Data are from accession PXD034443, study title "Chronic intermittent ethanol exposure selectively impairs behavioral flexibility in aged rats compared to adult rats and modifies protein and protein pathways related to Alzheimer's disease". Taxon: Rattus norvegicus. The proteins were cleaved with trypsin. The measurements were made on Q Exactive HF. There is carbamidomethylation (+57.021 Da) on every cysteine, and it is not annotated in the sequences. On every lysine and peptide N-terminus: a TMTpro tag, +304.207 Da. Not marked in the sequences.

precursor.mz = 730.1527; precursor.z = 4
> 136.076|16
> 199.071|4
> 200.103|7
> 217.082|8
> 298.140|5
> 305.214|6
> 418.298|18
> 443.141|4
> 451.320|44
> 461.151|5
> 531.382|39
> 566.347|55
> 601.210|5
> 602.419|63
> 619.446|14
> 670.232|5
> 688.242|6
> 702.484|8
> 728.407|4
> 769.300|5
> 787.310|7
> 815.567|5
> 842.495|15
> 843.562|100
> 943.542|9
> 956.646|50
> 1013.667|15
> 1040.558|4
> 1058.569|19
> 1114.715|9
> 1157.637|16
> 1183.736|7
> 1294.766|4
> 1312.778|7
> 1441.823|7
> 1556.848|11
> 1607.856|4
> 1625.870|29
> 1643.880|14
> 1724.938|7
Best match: LLAQLLGTSEEDSVVDTIYDK
Confidence in the match: high
PTMs: only the fixed ones
Molecular formula: C117[13C]14H215N25[15N]4O44
Calculated monoisotopic mass: 2916.5829 Da
Precursor mass error: -0.4 ppm
Bonds covered: 13 of 20
Protein match: MYG1 exonuclease (Myg1, Q641W2)
Species: Rattus norvegicus
Stretches of unproven order: Q4-L5, S9-V14, I18-Y19
Interpreted peaks:
- imm(Y), 136.076
- internal-SE-H2O, 199.071
- internal-AQ, 200.103
- internal-SE, 217.082
- whole tag, 305.214
- b1, 418.298
- y1, 451.320
- internal-SEED, 461.151
- b2, 531.382
- y2, 566.347
- b3, 602.419
- a5, 815.567
- y4, 842.495
- b5, 843.562
- y5, 943.542
- b6, 956.646
- b7, 1013.667
- y6-H2O, 1040.558
- y6, 1058.569
- b8, 1114.715
- y7, 1157.637
- b9-H2O, 1183.736
- b10-H2O, 1312.778
- b11-H2O, 1441.823
- b12-H2O, 1556.848
- b13-H2O, 1643.880